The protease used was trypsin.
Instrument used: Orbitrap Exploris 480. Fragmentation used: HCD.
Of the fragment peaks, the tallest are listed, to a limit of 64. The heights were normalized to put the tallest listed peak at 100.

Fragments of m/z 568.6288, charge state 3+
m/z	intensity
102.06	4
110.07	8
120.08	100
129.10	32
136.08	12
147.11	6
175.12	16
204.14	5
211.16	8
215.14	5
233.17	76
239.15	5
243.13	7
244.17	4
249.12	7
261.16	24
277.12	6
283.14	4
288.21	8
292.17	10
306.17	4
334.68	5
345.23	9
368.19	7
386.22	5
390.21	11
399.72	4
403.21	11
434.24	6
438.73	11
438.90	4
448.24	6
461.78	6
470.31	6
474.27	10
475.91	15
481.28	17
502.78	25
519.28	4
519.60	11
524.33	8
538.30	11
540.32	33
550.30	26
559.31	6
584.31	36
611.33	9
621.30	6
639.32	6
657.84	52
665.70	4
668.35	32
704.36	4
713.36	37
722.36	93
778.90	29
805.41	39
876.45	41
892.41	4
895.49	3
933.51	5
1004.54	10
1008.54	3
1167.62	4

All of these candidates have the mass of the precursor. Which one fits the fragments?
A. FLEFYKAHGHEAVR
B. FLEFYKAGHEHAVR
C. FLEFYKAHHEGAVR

Option A, FLEFYKAHGHEAVR. The b and y ions that match come to 20 for A, 17 for B and 17 for C.

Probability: 0.99
Peak identities:
m/z 102.06: Imm-E
m/z 110.07: Imm-H
m/z 120.08: Imm-F
m/z 136.08: Imm-Y
m/z 175.12: y1
m/z 215.14: internal LE-CO
m/z 233.17: a2
m/z 243.13: internal LE
m/z 249.12: internal EF-CO
m/z 261.16: b2
m/z 277.12: internal EF
m/z 292.17: internal YK
m/z 306.17: y5++
m/z 334.68: y6++
m/z 345.23: y3
m/z 390.21: b3
m/z 403.21: y7++
m/z 438.73: y8++
m/z 438.90: y11+++
m/z 474.27: y4
m/z 502.78: y9++
m/z 519.60: y13+++
m/z 584.31: y10++
m/z 611.33: y5
m/z 657.84: y11++
m/z 668.35: y6
m/z 713.36: y12-H2O++
m/z 722.36: y12++
m/z 778.90: y13++
m/z 805.41: y7
m/z 876.45: y8
m/z 1004.54: y9
m/z 1167.62: y10